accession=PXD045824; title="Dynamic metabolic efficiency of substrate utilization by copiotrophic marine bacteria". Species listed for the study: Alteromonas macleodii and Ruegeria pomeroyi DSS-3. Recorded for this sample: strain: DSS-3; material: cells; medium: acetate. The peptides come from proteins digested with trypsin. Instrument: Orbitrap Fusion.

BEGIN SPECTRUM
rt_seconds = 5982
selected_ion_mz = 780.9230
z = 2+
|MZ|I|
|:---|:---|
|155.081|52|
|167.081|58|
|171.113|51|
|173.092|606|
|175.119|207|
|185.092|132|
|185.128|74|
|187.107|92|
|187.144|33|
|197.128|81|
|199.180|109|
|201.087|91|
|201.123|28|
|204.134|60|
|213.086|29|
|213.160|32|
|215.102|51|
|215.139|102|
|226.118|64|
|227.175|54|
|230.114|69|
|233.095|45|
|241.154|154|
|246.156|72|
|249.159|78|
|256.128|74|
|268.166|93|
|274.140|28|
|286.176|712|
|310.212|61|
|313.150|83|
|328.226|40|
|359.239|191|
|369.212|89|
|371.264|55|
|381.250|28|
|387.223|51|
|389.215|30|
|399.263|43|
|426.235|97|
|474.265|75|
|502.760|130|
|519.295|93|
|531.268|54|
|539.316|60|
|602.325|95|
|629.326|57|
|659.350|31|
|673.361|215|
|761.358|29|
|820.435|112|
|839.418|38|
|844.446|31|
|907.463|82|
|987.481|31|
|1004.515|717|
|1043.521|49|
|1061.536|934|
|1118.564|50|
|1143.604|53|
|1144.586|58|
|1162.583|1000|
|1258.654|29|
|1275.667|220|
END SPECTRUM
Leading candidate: TALLTGPSFAQDIAR
Certainty: 99%
Mods: none
Chemical formula: C69H113N19O22
Precursor error: +0.4 ppm
Bonds covered: 13 of 14
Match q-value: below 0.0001
Protein's organism: Ruegeria pomeroyi
Neutral mass: 1559.831 Da
What each peak is:
155.081,b2-H2O
167.081,int. PS-H2O
173.092,b2
175.119,y1
185.092,int. PS
185.128,int. AL
187.144,int. LT-CO
197.128,int. LT-H2O
199.180,int. LL-CO
215.139,int. LT
227.175,int. LL
246.156,y2
256.128,int. TGP
268.166,b3-H2O
286.176,b3
359.239,y3
369.212,int. LTGP
371.264,a4
381.250,b4-H2O
399.263,b4
474.265,y4
502.760,y9²⁺
531.268,y10²⁺
539.316,b6-H2O
602.325,y5
629.326,y12-H2O²⁺
673.361,y6
820.435,y7
907.463,y8
987.481,y9-NH3
1004.515,y9
1043.521,y10-H2O
1061.536,y10
1162.583,y11
1275.667,y12